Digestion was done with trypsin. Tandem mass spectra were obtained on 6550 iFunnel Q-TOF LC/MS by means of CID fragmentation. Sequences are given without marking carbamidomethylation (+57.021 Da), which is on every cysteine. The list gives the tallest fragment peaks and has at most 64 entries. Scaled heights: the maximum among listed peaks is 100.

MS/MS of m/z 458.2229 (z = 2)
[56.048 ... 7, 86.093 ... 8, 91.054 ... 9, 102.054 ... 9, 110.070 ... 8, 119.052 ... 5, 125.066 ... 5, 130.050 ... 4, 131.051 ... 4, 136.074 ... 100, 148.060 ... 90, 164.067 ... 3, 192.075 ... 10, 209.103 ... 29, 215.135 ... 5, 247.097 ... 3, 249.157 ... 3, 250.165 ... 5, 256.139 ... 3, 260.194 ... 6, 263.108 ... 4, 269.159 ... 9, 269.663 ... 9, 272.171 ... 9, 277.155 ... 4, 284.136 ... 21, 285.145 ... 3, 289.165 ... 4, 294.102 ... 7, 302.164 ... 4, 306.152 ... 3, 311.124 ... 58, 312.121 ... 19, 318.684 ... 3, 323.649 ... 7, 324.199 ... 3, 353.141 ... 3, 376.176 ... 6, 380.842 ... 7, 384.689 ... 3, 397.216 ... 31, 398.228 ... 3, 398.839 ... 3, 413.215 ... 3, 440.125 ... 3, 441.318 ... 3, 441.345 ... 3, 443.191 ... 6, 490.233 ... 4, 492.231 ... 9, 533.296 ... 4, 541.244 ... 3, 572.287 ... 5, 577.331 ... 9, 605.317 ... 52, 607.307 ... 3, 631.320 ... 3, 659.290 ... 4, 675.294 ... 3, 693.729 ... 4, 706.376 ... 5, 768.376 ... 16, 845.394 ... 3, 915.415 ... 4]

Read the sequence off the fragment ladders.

The 2+ precursor at m/z 458.2229 corresponds to a neutral mass of 914.431 Da.

Reading from the N-terminal end, the b series starts at a proton (1.007):
b2 209.103: +208.096 = tentatively A + H, order unknown
b3 306.152: +97.049 = P
b4 492.231: +186.079 = W
b5 605.317: +113.086 = L/I
b6 768.376: +163.059 = Y
Subtracting water and the last b ion from MH+: 129.05 = E

These steps get as far as [208.096]PWLYE, leaving the gaps open. Each L may be isoleucine.

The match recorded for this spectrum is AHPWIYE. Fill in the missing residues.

AH accounts for the 208.096 gap (calc. 208.096).
Its calculated mass is 914.429 Da, and the precursor gives 914.431.

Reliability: 90%
Fragment assignments:
136.074,immonium Y
148.060,y1
311.124,y2
605.317,b5
209.103,b2
284.136,internal-PW
768.376,b6
102.054,immonium E
492.231,b4
110.070,immonium H
86.093,immonium L/I
130.050,y1-18
277.155,internal-IY
306.152,b3
384.689,b6^2+
249.157,internal-IY-28